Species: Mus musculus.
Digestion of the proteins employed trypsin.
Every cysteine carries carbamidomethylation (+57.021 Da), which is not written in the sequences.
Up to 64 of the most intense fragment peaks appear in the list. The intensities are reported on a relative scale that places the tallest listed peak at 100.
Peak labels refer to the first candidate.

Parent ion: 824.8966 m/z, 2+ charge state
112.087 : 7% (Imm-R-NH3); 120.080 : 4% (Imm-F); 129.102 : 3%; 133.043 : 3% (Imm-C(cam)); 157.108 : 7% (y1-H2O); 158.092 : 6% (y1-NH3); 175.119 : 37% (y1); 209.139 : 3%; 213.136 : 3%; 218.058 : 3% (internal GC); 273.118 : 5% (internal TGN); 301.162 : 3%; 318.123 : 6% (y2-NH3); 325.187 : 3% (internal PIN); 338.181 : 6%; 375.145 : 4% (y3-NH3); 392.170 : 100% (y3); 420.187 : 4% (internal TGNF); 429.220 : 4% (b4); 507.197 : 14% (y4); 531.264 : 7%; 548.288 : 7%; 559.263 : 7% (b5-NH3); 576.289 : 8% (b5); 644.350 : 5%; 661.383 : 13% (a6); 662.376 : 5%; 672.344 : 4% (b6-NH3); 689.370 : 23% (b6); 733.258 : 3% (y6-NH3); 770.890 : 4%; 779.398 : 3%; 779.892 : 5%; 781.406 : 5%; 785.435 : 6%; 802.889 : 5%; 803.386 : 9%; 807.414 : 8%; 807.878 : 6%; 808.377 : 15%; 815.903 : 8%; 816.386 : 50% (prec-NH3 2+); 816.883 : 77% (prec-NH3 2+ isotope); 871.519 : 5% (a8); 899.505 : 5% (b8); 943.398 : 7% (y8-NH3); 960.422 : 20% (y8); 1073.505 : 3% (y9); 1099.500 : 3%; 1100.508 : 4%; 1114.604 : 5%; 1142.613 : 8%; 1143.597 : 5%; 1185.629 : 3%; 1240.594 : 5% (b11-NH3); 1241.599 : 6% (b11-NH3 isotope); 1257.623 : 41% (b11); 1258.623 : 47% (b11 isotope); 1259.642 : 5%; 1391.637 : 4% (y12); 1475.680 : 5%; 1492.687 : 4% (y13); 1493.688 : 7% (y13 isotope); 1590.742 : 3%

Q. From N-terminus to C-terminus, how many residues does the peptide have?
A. The peptide is 14 residues long.

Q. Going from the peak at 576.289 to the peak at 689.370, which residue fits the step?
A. A difference of 113.081 is observed; it matches leucine or isoleucine (L/I), residue mass 113.084.

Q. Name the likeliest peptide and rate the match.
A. RTGNFIPINEDGCR
Est. probability: 99%